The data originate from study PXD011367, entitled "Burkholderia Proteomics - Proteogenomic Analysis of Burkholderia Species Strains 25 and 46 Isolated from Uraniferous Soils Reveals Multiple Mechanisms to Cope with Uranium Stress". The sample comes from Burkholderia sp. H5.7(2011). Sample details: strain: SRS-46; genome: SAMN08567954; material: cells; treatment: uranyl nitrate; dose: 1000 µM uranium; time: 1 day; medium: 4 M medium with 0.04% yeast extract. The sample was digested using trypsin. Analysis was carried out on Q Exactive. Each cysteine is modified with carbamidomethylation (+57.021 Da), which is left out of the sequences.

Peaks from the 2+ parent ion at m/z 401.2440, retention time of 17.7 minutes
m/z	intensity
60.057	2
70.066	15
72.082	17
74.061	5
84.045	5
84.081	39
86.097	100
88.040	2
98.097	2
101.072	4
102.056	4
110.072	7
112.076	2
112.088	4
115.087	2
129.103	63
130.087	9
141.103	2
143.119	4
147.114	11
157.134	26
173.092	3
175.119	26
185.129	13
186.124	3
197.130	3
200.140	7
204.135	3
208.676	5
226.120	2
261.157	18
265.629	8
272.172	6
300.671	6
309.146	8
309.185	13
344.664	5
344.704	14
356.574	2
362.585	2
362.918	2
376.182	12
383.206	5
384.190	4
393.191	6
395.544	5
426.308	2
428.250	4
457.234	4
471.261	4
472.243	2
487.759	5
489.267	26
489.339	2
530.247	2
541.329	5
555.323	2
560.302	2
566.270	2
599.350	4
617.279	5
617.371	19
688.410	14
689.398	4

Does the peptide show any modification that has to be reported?
No, nothing to report.

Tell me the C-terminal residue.
Lysine, written K.

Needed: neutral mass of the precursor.
800.473 Da, which is the difference m/z − 1.00728 multiplied by 2.

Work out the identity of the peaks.
imm(K-NH3) (84.081), imm(L/I) (86.097), imm(D) (88.040), y1-H2O (129.103), y1-NH3 (130.087), y1 (147.114), a2 (157.134), b2 (185.129), y2-H2O (186.124), internal-AK (200.140), y2 (204.135), y3 (261.157), y6-NH3 2+ (300.671), y6 2+ (309.185), y7 2+ (344.704), y4 (376.182), b4 (426.308), internal-AKLD (428.250), y5-H2O (471.261), y5-NH3 (472.243), y5 (489.267), b5 (541.329), y6-H2O (599.350), y6 (617.371), y7 (688.410)

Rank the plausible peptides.
1. LAKLDGGK	99%

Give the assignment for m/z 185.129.
At m/z 185.129 the ion is b2, which denotes the first 2 residues (LA), charge 1+.

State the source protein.
Peptidase (WL29_15405, A0A107YPJ8, Burkholderia ubonensis), residues 221 to 228; it is shared, with other genes numbering 7.